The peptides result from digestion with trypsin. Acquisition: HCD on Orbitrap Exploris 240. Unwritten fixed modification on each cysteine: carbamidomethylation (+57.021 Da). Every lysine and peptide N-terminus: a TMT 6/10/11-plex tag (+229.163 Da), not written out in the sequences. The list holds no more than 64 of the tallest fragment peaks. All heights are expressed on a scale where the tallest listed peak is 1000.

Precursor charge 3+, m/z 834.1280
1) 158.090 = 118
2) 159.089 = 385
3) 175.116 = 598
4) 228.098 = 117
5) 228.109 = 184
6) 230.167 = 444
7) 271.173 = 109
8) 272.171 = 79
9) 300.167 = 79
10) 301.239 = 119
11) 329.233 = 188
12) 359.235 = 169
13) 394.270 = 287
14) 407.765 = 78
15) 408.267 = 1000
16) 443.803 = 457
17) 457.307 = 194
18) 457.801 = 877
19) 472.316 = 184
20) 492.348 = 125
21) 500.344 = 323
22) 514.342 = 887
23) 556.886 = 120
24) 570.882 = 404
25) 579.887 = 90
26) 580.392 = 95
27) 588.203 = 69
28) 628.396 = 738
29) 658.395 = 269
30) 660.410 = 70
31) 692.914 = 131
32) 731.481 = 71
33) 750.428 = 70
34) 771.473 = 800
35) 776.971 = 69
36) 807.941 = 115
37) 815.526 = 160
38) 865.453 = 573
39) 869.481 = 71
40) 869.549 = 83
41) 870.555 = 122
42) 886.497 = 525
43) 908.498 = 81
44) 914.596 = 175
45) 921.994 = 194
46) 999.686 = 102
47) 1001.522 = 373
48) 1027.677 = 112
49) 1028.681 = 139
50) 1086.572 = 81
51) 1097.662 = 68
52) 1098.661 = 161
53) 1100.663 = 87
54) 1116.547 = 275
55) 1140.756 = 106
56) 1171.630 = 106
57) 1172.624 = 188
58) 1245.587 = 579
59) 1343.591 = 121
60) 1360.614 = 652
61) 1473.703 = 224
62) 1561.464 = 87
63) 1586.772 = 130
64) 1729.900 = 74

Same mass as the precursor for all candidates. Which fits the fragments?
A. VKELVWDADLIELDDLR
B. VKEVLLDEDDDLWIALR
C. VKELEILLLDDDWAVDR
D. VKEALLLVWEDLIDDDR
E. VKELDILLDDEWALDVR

Answer: B, VKEVLLDEDDDLWIALR.

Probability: 0.99
Ions assigned:
  175.116 y1
  359.235 y3
  472.316 y4
  658.395 y5
  771.473 y6
  886.497 y7
  1001.522 y8
  1116.547 y9
  1245.587 y10
  1360.614 y11
  1473.703 y12
  1586.772 y13
  1086.572 y16^2
  329.233 b1
  815.526 b3
  408.267 b3^2
  914.596 b4
  457.801 b4^2
  1027.677 b5
  514.342 b5^2
  1140.756 b6
  570.882 b6^2
  628.396 b7^2
  692.914 b8^2
  750.428 b9^2
  807.941 b10^2
  1729.900 b11
  865.453 b11^2
  921.994 b12^2
  158.090 y1-NH3
  271.173 y2-NH3
  869.481 y7-NH3
  1343.591 y11-NH3
  301.239 a1
  999.686 a5
  272.171 internal-LW-CO
  300.167 internal-LW
  159.089 Imm-W
  230.167 whole tag
  1028.681 b5 13C